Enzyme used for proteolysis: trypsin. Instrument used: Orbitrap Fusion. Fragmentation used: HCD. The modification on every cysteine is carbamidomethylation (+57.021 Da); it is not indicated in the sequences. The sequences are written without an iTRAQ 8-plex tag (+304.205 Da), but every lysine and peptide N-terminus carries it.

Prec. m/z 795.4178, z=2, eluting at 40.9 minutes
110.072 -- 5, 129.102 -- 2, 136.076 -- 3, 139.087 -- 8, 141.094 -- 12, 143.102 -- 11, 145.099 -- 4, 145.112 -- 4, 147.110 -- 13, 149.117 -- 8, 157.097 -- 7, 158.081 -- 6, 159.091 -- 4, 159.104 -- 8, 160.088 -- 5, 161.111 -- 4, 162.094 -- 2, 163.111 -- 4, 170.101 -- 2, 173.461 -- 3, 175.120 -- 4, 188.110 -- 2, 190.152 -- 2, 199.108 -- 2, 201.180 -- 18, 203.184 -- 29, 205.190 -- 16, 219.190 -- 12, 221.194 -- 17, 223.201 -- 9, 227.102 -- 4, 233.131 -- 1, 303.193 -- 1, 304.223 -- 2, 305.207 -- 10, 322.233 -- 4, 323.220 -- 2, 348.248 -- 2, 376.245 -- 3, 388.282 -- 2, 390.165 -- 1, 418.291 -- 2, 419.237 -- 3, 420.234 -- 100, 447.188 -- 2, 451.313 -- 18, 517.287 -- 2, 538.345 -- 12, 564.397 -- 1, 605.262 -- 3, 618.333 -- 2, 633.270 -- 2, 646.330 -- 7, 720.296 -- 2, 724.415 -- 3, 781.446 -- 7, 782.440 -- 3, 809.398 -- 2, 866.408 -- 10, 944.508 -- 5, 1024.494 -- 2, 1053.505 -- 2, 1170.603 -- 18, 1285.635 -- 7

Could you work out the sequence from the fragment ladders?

The precursor has m/z 795.4178 and charge 2+, which gives a neutral mass of 1588.821 Da.

The y ions, taken from the C-terminus, build up from water plus a proton (19.018):
y1 451.313: +432.295 = K(+304.21)
y2 538.345: +87.032 = S
y3 724.415: +186.070 = W
y4 781.446: +57.031 = G
y5 944.508: +163.062 = Y
y7 1170.603: +226.095 = a gap that may be E + P (this step gives no order)
Delta (MH+ - last y): 419.23 = D with the terminal +304.21

The b-ion series, read from the N-terminus, with a start of 1.007 (one proton):
b1 420.234: +419.227 = D with the terminal +304.21
b2 517.287: +97.053 = P
b3 646.330: +129.043 = E
b4 809.398: +163.068 = Y
b5 866.408: +57.010 = G
From the final b ion to the whole peptide (MH+ minus water): 705.41 = a gap that this step does not resolve

Record: peptide DPEYGWSK, matched; mass 1588.835 Da, calculated.

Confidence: 99%
Fragment ions:
ion	m/z
b1+	420.234
y1+	451.313
y7+	1170.603
y2+	538.345
cleaved tag	305.207
b5+	866.408
b3+	646.330
y4+	781.446
y5+	944.508
int. PE	227.102
immonium W	159.091
immonium Y	136.076
y3+	724.415
a3+	618.333
b4+	809.398
int. PEYGWS	720.296
b2+	517.287
int. PEY	390.165